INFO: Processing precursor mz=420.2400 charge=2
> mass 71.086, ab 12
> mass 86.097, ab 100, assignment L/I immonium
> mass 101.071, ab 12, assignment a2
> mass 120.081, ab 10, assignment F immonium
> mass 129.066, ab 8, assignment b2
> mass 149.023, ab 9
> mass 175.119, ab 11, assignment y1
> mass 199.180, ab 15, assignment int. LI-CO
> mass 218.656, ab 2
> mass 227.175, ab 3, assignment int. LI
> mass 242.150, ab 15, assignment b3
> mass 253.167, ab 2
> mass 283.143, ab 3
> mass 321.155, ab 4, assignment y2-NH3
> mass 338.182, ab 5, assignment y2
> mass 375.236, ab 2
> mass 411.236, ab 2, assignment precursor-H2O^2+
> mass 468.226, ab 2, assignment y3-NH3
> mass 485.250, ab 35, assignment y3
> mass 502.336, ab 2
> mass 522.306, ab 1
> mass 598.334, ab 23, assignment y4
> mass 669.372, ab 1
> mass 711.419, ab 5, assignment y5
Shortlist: {"GALIFYR": "very high, 99%"}
Modifications: none | Molecular formula: C41H62N10O9 | Calculated mass: 838.4701 Da | Precursor error: -5.6 ppm | Bonds covered: 5 of 6 | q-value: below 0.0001 | Source protein: Serine hydroxymethyltransferase (mel-32, P50432)

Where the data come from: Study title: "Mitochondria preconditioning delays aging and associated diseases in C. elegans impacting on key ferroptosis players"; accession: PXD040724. Organism: Caenorhabditis elegans. About 4000 worms per sample lysed with a TissueLyser II, in-solution tryptic digestion, micro-SPE clean-up, LC-MS/MS on a Q Exactive. Experimental condition: material: whole worms; extract: tryptic digest of worm lysate. The digest was prepared with trypsin. Analysis was carried out on Q Exactive.